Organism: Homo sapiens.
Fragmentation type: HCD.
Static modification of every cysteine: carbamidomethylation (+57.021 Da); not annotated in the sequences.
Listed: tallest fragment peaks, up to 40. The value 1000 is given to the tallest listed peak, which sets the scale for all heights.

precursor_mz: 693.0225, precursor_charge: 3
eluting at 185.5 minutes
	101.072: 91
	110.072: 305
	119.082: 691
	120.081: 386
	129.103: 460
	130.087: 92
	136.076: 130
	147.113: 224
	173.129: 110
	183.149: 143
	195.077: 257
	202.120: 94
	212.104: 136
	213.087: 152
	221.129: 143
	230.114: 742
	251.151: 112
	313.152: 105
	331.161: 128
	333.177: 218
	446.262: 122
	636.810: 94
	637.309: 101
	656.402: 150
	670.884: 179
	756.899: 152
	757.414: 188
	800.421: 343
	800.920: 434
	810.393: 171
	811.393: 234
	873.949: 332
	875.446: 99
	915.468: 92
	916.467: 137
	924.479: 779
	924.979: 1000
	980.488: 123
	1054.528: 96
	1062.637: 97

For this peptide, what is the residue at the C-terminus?
Lysine (K)

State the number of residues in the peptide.
A total of 18 residues.

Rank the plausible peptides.
TQTFSGDFMHRLPLLGEK
Estimated confidence: near certain
Runners-up: -

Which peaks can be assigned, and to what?
101.07: immonium Q
110.07: immonium H
120.08: immonium F
129.10: y1-H2O
130.09: y1-NH3
147.11: y1
202.12: a2
212.10: b2-H2O
213.09: b2-NH3
230.11: b2
313.15: b3-H2O
331.16: b3
333.18: y3
446.26: y4
656.40: y6
670.88: y11^2+
756.90: y13^2+
800.42: y14^2+
800.92: y14^2+ M+1
873.95: y15^2+
915.47: y16-H2O^2+
924.48: y16^2+
924.98: y16^2+ M+1
1062.64: y9

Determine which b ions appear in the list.
b2 and b3.

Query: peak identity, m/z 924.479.
The signal at m/z 924.479 is annotated y16^2+: the last 16 residues (TFSGDFMHRLPLLGEK), charge 2+.